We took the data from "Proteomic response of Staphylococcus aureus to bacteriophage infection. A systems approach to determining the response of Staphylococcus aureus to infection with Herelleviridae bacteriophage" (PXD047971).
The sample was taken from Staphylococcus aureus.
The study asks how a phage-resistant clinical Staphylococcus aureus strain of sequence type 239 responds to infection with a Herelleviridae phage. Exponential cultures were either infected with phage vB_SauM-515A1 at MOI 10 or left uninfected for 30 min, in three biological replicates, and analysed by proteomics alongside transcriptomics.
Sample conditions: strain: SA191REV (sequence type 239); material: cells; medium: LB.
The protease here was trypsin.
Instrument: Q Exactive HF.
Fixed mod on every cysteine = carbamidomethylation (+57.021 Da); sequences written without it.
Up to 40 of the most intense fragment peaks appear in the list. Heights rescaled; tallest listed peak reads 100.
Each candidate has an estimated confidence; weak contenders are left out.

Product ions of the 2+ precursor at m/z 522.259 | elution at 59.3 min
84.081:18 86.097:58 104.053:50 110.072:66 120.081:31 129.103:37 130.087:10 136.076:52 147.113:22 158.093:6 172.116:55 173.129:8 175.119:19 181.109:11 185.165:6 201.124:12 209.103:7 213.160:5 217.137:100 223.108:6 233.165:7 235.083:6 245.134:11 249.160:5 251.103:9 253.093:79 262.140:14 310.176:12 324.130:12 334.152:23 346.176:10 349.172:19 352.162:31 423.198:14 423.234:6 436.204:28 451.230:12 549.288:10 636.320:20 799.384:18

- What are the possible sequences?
  MLYSLSSDK
Est. probability: 99%

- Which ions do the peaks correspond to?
  y1 at 147.113 | y2 at 262.140 | y3 at 349.172 | y4 at 436.204 | y5 at 549.288 | y6 at 636.320 | y7 at 799.384 | b2 at 245.134 | y1-H2O at 129.103 | y1-NH3 at 130.087 | a2 at 217.137 | internal-SL-CO at 173.129 | internal-SL at 201.124 | internal-YS-CO at 223.108 | internal-YS at 251.103 | imm. K-NH3 at 84.081 | imm. L/I at 86.097 | imm. M at 104.053 | imm. Y at 136.076

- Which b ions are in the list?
  b2.

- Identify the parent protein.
  Gamma-aminobutyrate permease (QU38_13030, A0AA40JL94), residues 315 to 323; it is shared, with other genes numbering 8.